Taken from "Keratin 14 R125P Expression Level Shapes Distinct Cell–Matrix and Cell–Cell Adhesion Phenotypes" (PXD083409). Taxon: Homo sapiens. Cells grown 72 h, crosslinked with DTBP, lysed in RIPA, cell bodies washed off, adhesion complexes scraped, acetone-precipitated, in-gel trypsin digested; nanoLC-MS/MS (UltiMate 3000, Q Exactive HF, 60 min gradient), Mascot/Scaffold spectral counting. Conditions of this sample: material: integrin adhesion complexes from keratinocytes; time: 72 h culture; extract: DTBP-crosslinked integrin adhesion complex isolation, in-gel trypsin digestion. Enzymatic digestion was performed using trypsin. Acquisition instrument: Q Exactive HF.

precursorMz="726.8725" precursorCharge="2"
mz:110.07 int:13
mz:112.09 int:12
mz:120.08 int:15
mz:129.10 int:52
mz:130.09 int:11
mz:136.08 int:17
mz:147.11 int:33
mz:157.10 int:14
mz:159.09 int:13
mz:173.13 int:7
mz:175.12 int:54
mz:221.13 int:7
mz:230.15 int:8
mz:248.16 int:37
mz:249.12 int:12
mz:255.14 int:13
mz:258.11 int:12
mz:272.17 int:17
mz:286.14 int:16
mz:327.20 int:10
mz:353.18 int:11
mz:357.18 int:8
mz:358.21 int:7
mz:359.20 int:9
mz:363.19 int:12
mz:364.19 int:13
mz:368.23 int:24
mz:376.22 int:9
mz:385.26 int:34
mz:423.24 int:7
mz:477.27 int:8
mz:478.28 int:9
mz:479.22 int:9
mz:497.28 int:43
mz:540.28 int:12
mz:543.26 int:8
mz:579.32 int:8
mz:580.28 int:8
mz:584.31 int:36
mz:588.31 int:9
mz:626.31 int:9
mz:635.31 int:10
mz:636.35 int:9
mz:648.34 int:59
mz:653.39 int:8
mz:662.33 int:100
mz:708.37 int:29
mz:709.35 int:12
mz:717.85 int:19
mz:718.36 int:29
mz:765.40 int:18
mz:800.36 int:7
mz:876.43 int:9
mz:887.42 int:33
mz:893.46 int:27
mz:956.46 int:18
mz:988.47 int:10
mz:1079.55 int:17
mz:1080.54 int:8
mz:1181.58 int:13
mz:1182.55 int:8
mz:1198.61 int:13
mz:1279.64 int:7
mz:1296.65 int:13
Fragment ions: [(175.12, "y1"), (272.17, "y2"), (497.28, "y5"), (653.39, "y6"), (327.20, "y6^2"), (584.31, "y10^2"), (1296.65, "y11"), (157.10, "b2"), (286.14, "b3"), (357.18, "b4"), (543.26, "b5"), (800.36, "b7"), (956.46, "b8"), (1181.58, "b11"), (255.14, "y2-17"), (765.40, "y7-17"), (893.46, "y8-17"), (1079.55, "y9-17"), (129.10, "a2"), (718.36, "precursor-17^2"), (258.11, "internal QE"), (112.09, "Imm-R-17"), (159.09, "Imm-W")]
Candidates, best first:
* VGEAWQERPGAPR: 0.99
Modifications: none; Formula: C63H97N21O19; Error: +2.4 ppm; Taxon: Homo sapiens